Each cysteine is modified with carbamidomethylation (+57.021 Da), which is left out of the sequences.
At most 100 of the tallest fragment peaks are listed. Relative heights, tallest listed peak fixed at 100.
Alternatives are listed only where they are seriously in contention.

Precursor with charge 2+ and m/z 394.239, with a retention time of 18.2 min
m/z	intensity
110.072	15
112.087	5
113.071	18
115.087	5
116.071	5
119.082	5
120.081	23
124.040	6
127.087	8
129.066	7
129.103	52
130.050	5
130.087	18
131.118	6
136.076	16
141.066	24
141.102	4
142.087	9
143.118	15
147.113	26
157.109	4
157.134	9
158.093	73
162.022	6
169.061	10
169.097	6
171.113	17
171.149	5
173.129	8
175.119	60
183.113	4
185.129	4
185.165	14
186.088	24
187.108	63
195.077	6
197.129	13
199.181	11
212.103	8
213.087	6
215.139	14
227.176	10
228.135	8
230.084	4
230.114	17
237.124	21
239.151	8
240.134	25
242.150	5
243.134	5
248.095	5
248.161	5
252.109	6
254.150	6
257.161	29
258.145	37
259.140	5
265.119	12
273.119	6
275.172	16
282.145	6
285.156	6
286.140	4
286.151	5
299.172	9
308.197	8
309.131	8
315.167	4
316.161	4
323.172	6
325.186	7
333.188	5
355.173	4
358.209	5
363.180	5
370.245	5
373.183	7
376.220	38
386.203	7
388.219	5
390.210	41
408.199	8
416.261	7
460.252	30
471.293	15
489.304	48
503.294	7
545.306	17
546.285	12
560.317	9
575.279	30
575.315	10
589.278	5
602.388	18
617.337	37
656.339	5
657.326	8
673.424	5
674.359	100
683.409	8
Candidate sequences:
1) NAILTQK, 99%
Mods: none
Molecular formula: C34H62N10O11
Calculated monoisotopic mass: 786.4600 Da
Intensity explained: 30%
From protein: Dimethylaniline monooxygenase [N-oxide-forming] 2 (Fmo2, Q8K2I3)
Protein positions: 486-492
Protein's organism: Mus musculus
Stretches of unproven order: none
Ion assignments: {"147.113": "y1", "275.172": "y2", "376.220": "y3", "489.304": "y4", "602.388": "y5", "673.424": "y6", "186.088": "b2", "299.172": "b3", "129.103": "y1-H2O", "130.087": "y1-NH3", "257.161": "y2-H2O", "258.145": "y2-NH3", "358.209": "y3-H2O", "471.293": "y4-H2O", "169.061": "b2-NH3", "282.145": "b3-NH3", "158.093": "a2"}

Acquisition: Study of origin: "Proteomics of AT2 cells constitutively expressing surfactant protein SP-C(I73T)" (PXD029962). The sample was taken from Mus musculus. AT2 cells isolated, proteins extracted by MPLEx, reduced, alkylated, trypsin digested, C18 desalted; nanoLC (70 cm C18) on Q Exactive HF-X, data-dependent HCD, label-free. Conditions of this sample: strain: C57BL/6J; material: isolated lung alveolar type 2 cells; genotype: wild type (WT/CreERT). Enzymatic digestion was performed using trypsin. The technique used to fragment the peptides was HCD.